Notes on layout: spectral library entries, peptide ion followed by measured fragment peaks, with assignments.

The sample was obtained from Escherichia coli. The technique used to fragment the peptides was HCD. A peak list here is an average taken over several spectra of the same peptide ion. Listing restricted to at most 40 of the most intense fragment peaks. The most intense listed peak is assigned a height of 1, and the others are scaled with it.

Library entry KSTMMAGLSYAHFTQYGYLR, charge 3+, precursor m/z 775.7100
1047.53   1.000 [y_8]
900.46   0.915 [y_7]
1184.59   0.535 [y_9]
1167.56   0.423 [y_9-NH3]
1141.54   0.348 [b_11]
873.93   0.338 [y_15++]
592.80   0.306 [y_9++]
939.45   0.300 [y_16++]
1255.62   0.284 [y_10]
1099.02   0.283 [y_19++]
186.12   0.267
838.42   0.266 [y_14++]
799.41   0.260 [y_6]
186.09   0.254
175.12   0.253 [y_1]
1505.72   0.239 [y_12]
671.35   0.234 [y_5]
1055.50   0.209 [y_18++]
583.78   0.197
508.29   0.192 [y_4]
639.80   0.176 [b_12++]
753.36   0.170 [y_12++]
770.04   0.170 [precursor-NH3+++]
1004.98   0.159 [y_17++]
1418.69   0.147 [y_11]
198.12   0.143 [b_2-H2O]
908.44   0.134 [b_9 13C]
979.48   0.128
907.44   0.123 [b_9]
216.13   0.123 [b_2]
1675.83   0.110 [y_14]
1070.50   0.107 [b_10]
302.12   0.097
1090.51   0.094 [y_19-NH3++]
299.17   0.094 [b_3-H2O]
769.71   0.094 [precursor-H2O+++]
820.40   0.089 [b_8]
889.43   0.086 [b_9-H2O]
285.13   0.084 [internal HF]
628.31   0.079 [y_10++]
Confidence: 0.99